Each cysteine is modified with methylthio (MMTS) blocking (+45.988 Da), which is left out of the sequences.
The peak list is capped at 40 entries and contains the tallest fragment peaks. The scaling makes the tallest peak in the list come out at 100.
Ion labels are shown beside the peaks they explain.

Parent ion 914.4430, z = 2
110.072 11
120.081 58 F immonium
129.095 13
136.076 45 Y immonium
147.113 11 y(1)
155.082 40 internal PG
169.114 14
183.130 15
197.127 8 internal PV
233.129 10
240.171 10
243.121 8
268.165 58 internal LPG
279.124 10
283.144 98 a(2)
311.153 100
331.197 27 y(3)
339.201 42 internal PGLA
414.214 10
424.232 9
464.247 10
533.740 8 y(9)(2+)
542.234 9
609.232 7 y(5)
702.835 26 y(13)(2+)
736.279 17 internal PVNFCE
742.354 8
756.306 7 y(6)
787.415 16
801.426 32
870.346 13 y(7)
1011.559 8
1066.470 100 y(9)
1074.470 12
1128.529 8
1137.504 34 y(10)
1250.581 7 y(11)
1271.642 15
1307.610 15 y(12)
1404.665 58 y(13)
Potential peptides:
* FYLPGLAPVNFCEPSK	secure, 99%
Molecular formula: C86H126N18O22S2; Calculated monoisotopic mass: 1826.8735 Da; Protein: Transmembrane 9 superfamily member (TM9SF2, A0A8V0XMH2); Position in protein: 24-39; Species: Gallus gallus; Specificity: one end was not made by the enzyme; Residues the ladder does not order: F1-L3, P8-V9, C12-E13, P14-S15

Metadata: Species sampled: Gallus gallus. Conditions of this sample: strain: specific-pathogen-free White Leghorn; material: spleen; time: 4 days post-infection. Proteolysis: trypsin. Data acquired on Q Exactive.